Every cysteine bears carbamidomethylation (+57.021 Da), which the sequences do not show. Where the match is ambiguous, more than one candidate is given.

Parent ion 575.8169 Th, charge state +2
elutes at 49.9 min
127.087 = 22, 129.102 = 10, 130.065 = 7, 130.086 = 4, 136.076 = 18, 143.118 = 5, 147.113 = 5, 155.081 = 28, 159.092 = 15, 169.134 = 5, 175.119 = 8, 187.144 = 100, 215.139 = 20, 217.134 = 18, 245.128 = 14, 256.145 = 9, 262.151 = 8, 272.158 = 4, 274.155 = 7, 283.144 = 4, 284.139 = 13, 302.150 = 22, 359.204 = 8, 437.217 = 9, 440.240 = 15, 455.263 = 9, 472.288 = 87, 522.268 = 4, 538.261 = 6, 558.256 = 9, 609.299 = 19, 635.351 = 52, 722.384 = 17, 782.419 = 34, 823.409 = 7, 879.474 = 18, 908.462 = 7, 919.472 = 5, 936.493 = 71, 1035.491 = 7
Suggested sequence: TLGPFYPSRL (confidence 99%)
Molecular formula: C55H83N13O14 | Calculated monoisotopic mass: 1149.6182 Da | Mass error: +0.9 ppm | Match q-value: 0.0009 | Neutral mass: 1149.619 Da
Peak labels: {"127.087": "internal-GP-CO", "136.076": "imm Y", "155.081": "internal-GP", "187.144": "a2", "215.139": "b2", "217.134": "internal-PF-CO", "245.128": "internal-PF", "272.158": "b3", "302.150": "internal-GPF", "440.240": "y7++", "455.263": "y4-NH3", "472.288": "y4", "635.351": "y5", "782.419": "y6", "879.474": "y7", "919.472": "y8-NH3", "936.493": "y8"}

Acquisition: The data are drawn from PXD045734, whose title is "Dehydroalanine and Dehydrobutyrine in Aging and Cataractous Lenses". The sample was sourced from Homo sapiens. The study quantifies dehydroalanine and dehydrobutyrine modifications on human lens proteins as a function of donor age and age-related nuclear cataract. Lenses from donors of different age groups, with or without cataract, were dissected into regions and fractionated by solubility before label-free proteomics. Protease: trypsin. For these measurements the instrument was Q Exactive and fragmentation was done by HCD.